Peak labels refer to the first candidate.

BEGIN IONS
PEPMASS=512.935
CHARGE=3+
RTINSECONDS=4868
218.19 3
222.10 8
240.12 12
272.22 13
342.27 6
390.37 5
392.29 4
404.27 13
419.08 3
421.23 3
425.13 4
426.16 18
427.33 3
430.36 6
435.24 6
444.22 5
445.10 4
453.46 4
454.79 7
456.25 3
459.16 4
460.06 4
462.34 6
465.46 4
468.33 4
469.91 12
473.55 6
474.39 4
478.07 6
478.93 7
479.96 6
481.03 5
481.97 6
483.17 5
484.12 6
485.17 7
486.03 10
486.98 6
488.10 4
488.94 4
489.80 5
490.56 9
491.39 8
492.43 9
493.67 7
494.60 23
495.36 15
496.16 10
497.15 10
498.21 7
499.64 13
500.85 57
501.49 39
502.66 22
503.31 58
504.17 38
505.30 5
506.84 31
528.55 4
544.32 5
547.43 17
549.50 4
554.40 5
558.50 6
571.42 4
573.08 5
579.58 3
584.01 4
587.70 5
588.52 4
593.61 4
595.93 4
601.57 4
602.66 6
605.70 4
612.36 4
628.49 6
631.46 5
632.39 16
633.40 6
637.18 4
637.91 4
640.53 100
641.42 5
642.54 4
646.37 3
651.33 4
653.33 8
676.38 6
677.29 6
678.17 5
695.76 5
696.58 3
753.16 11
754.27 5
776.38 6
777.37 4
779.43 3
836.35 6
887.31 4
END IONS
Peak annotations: y12^2+ (640.53); y5 (503.31); precursor-H2O^3+ (506.84); b4-H2O (426.16); y10^2+ (547.43); y6 (632.39); y4 (404.27); b2-H2O (240.12); y6 iso1 (633.40); b4-H2O iso1 (427.33); y2 (218.19); y7 (779.43)
Best hit: EKGEKEGFEVSVAK
ID confidence: 99%
PTMs: none | Chemical formula: C67H109N17O24 | Monoisotopic mass: 1535.7831 Da | Share of listed intensity explained: 30% | Backbone bonds with an ion: 7 of 13 | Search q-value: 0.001 | Species: Pisum sativum | Precursor neutral mass: 1535.783 Da | Order not fixed by the main ion series: E1-K2, G3-E4, K5-G7, S11-V12, A13-K14

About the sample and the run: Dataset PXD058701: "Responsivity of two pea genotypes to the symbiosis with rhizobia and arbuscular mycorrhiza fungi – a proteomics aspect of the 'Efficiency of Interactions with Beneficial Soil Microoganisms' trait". Organism of origin: Lathyrus oleraceus. Digestion protease: trypsin. Mass spectrometer LTQ Orbitrap, fragmentation CID. Fragment masses are of low resolution, good to about 0.5 m/z.